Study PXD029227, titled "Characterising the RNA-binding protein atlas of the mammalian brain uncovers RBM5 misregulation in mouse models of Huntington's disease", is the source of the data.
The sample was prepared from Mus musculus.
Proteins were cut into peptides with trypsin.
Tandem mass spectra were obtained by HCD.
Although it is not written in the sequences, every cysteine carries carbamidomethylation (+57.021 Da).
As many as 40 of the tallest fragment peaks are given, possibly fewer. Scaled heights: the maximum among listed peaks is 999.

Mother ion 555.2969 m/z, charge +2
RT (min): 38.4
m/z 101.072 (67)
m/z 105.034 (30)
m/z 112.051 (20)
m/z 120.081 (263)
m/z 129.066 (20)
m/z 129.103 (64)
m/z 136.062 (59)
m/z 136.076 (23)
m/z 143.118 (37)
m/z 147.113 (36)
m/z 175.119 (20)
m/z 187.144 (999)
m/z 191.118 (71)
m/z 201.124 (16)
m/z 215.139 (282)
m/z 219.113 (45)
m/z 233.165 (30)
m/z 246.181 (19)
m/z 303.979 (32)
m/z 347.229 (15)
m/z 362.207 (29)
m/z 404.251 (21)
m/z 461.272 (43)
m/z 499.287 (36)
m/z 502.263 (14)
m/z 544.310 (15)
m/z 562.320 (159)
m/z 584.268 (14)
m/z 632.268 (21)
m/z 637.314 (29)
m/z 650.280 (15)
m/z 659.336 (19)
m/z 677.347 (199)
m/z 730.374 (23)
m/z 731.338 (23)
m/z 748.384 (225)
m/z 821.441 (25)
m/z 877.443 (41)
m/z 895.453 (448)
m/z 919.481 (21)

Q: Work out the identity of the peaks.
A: 147.113 (y1 +K), 246.181 (y2 +V), 347.229 (y3 +T), 404.251 (y4 +G), 461.272 (y5 +G), 562.320 (y6 +T), 677.347 (y7 +N[Deamidated]), 748.384 (y8 +A), 895.453 (y9 +F), 215.139 (b2 +TL), 362.207 (b3 +F), 129.103 (y1-H2O), 544.310 (y6-H2O), 659.336 (y7-H2O), 730.374 (y8-H2O), 877.443 (y9-H2O), 187.144 (a2), 191.118 (int(FA-CO)), 201.124 (int(TV)), 219.113 (int(FA)), 120.081 (imm(F))

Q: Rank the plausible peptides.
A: TLFAN[Deamidated]TGGTVK
Confidence: 0.99